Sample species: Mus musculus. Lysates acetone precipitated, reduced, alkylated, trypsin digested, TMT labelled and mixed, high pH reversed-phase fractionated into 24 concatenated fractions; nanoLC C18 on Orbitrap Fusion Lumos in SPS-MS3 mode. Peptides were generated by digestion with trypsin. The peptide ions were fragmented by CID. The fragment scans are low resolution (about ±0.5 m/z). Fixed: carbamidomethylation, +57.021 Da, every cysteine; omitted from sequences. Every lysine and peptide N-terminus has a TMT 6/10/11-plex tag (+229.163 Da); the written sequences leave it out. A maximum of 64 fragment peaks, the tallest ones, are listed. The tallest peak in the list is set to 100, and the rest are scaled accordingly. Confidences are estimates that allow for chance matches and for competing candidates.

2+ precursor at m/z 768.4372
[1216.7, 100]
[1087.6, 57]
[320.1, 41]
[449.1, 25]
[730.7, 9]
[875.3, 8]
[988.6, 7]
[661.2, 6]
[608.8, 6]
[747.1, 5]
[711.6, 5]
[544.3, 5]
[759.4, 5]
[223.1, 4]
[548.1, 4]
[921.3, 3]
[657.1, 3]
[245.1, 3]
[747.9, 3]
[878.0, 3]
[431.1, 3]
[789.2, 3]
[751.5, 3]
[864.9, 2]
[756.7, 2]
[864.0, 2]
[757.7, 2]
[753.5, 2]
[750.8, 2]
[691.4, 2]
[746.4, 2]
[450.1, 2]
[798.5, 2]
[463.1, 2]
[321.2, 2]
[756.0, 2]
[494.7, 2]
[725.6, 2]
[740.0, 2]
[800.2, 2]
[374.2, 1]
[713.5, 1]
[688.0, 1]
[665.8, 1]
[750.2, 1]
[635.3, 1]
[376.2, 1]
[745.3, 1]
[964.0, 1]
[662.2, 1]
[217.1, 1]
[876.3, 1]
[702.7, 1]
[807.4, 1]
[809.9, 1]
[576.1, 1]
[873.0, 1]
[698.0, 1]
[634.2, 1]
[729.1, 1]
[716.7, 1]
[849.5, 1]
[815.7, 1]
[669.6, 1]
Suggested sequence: YQLLQLVEPFG
Match probability: 99%
PTMs: only the fixed ones | Calculated mass: 1534.8598 Da | Matched intensity: 72% | Backbone bonds with an ion: 6 of 10 | Measured neutral mass: 1534.860 Da | Termini: one end was not made by the enzyme
Interpreted peaks: 223.1: y2, 320.1: y3, 431.1: y4-H2O, 449.1: y4, 450.1: y4 isotope, 548.1: y5, 661.2: y6, 662.2: y6 isotope, 759.4: precursor-H2O++, 789.2: y7, 875.3: b5, 876.3: b5 isotope, 988.6: b6, 1087.6: b7, 1216.7: b8